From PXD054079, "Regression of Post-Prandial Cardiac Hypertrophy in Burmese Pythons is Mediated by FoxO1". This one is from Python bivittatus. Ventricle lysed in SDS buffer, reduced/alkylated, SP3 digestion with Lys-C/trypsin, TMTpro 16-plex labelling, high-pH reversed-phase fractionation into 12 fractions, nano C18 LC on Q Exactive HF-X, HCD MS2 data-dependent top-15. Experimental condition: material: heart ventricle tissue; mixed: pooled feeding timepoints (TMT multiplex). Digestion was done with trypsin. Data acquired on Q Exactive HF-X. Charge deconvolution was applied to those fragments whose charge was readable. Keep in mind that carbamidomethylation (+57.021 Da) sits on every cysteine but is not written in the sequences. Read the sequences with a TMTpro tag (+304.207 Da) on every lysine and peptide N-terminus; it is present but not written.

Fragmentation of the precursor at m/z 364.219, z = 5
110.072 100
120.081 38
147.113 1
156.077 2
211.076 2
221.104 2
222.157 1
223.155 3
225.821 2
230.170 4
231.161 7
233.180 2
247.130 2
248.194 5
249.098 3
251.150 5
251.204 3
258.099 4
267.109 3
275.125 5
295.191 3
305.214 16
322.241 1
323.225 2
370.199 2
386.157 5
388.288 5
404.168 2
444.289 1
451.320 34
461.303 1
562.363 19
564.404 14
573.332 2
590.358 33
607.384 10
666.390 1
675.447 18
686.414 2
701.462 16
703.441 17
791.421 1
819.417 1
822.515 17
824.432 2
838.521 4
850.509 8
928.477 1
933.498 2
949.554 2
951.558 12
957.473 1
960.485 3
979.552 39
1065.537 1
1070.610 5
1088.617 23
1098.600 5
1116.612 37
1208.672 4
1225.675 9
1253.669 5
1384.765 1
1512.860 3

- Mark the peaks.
  451.320,y1 +K
564.404,y2 +L
701.462,y3 +H
838.521,y4 +H
231.161,b1 2+ +R
590.358,b2 +E
703.441,b3 +I
850.509,b4 +F
979.552,b5 +E
1116.612,b6 +H
1253.669,b7 +H
949.554,y5-H2O
573.332,b2-NH3
686.414,b3-NH3
1098.600,b6-H2O
562.363,a2
675.447,a3
822.515,a4
951.558,a5
1088.617,a6
1225.675,a7
223.155,internal HL-CO
247.130,internal HH-CO
249.098,internal EH-H2O
251.150,internal HL
267.109,internal EH
275.125,internal HH
386.157,internal EHH-H2O
404.168,internal EHH
110.072,Imm-H
120.081,Imm-F
305.214,whole tag

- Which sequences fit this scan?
  REIFEHHLK
Confidence: 99%

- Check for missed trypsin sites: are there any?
  1, C-terminal to R1.

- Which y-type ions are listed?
  y1, y2, y3 and y4.

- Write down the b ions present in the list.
  b1, b2, b3, b4, b5, b6 and b7.

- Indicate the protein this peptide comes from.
  Paraplegin (SPG7, A0A9F2R0X7), residues 421 to 429.